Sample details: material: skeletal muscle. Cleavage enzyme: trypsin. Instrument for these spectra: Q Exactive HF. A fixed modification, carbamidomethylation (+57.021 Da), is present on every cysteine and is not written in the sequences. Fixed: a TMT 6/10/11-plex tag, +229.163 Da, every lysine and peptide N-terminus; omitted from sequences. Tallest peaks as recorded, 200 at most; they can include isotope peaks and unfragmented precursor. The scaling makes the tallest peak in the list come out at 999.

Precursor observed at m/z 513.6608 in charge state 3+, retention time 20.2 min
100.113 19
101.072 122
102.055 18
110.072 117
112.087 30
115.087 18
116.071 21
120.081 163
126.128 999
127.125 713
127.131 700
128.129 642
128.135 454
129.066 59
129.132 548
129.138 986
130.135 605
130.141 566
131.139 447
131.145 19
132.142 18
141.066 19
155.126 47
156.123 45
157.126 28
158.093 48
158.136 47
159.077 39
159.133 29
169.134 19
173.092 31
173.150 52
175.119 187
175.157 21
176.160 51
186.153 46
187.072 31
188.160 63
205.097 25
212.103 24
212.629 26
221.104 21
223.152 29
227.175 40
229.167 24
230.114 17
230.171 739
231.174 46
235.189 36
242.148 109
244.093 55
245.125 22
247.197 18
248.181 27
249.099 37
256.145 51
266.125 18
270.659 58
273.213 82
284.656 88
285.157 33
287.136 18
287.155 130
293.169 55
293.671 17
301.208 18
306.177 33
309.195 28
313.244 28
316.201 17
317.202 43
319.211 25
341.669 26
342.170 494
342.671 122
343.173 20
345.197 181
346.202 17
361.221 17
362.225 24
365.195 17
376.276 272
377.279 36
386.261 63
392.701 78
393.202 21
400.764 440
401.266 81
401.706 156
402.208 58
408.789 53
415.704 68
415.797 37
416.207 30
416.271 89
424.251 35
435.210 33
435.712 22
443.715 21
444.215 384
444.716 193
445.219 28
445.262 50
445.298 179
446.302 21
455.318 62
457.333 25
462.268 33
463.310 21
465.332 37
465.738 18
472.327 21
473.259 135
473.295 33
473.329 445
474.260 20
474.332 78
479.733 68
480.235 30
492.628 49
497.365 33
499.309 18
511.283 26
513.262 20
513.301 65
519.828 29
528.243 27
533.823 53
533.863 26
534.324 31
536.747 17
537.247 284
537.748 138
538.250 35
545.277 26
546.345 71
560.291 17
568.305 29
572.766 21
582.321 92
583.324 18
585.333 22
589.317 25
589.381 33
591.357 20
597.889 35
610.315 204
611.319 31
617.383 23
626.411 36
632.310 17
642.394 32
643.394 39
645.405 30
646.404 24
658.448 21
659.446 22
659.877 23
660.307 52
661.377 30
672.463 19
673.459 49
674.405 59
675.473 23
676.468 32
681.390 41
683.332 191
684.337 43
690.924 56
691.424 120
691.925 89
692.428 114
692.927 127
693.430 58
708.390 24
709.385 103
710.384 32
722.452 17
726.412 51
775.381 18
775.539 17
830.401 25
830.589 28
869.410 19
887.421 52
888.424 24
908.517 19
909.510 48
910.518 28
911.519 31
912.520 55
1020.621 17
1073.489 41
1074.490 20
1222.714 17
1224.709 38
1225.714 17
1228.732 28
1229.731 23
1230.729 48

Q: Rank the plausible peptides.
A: DQHVKPK
Chance of being right: 0.99

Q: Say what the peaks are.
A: 376.276 [y1], 473.329 [y2], 830.589 [y3], 415.797 [y3^2+], 465.332 [y4^2+], 533.863 [y5^2+], 597.889 [y6^2+], 345.197 [b1], 473.259 [b2], 610.315 [b3], 709.385 [b4], 533.823 [b5^2+], 455.318 [y2-H2O], 589.381 [y6-NH3^2+], 317.202 [a1], 445.262 [a2], 582.321 [a3], 681.390 [a4], 365.195 [QHV internal], 722.452 [QHVK internal], 101.072 [imm. Q], 110.072 [imm. H], 230.171 [intact tag], 126.128 [reporter ion], 127.125 [reporter ion], 127.131 [reporter ion], 128.129 [reporter ion], 128.135 [reporter ion], 129.132 [reporter ion], 129.138 [reporter ion], 130.135 [reporter ion], 130.141 [reporter ion], 131.139 [reporter ion], 131.145 [reporter ion], 132.142 [reporter ion M+1], 231.174 [intact tag M+1], 346.202 [b1 M+1], 377.279 [y1 M+1], 474.260 [b2 M+1], 474.332 [y2 M+1], 534.324 [b5^2+ M+1], 583.324 [a3 M+1], 611.319 [b3 M+1], 710.384 [b4 M+1]

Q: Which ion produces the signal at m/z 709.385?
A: The signal at m/z 709.385 corresponds to b4, namely the first 4 residues (DQHV), charge 1+.

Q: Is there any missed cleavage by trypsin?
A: There are none.